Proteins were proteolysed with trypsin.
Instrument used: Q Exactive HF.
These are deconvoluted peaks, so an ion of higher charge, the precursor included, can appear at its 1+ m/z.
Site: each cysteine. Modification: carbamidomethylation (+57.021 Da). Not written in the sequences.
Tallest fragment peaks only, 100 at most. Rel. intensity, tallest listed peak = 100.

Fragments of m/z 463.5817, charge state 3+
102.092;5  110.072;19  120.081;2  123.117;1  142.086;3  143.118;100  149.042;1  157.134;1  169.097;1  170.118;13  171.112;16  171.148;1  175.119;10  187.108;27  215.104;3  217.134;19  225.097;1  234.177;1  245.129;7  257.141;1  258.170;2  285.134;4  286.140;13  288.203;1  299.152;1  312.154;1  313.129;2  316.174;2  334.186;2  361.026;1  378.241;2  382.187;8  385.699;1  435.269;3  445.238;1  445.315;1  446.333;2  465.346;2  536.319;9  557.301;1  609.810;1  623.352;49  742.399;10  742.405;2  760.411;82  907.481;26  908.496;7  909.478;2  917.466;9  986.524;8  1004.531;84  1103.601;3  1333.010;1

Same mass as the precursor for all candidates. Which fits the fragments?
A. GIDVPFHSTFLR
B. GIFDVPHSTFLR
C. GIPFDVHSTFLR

Option: A; peptide: GIDVPFHSTFLR. b and y ions matched in the spectrum: 11 for A, 8 for B and 8 for C.

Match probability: 0.99
Explained peaks: a2 = 143.12, y8 = 1004.53, y6 = 760.41, y5 = 623.35, int. DV-28 = 187.11, y7 = 907.48, H immonium = 110.07, int. PF-28 = 217.13, b2 = 171.11, b3 = 286.14, y6-18 = 742.40, y1 = 175.12, y4 = 536.32, y8-18 = 986.52, int. PFH = 382.19, int. PF = 245.13, int. FH = 285.13, int. DV = 215.10, y3 = 435.27, y9 = 1103.60, F immonium = 120.08, int. HS = 225.10, int. FH-28 = 257.14, y7-18^2+ = 445.24, y2 = 288.20, int. DVP = 312.15